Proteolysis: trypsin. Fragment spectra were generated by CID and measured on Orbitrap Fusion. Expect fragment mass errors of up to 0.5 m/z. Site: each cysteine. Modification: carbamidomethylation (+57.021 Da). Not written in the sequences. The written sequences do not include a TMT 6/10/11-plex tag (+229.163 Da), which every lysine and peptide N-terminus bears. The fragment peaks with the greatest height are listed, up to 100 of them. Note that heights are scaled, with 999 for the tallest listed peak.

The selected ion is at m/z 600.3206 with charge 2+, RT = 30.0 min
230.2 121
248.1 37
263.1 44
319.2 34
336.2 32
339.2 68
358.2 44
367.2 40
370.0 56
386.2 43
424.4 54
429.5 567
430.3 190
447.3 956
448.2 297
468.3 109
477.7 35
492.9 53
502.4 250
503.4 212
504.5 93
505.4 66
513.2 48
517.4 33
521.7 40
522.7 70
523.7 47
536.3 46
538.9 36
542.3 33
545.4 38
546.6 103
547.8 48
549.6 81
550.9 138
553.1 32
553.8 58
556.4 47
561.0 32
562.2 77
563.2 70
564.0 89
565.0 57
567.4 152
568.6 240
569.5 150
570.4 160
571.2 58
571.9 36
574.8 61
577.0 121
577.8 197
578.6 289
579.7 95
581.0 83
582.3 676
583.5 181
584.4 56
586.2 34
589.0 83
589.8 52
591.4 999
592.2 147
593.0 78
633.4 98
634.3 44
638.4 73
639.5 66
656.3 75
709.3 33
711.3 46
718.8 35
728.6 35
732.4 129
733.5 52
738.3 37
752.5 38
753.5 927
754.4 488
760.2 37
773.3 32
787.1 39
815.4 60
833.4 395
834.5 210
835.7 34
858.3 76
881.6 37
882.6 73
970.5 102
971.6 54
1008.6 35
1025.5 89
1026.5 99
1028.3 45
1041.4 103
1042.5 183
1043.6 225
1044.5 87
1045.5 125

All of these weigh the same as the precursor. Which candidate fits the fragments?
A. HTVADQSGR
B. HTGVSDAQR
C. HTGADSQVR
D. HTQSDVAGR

Answer: A
Counting the matched b and y ions gives 14 for A, 7 for B, 7 for C and 7 for D.

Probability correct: 99%
Annotated peaks:
319.2	y3+
447.3	y4+
633.4	y6+
732.4	y7+
833.4	y8+
367.2	b1+
468.3	b2+
567.4	b3+
638.4	b4+
753.5	b5+
1025.5	b8+
1008.6	b8-NH3+
339.2	a1+
591.4	prec-H2O++
448.2	y4+ 13C
634.3	y6+ 13C
733.5	y7+ 13C
754.4	b5+ 13C
834.5	y8+ 13C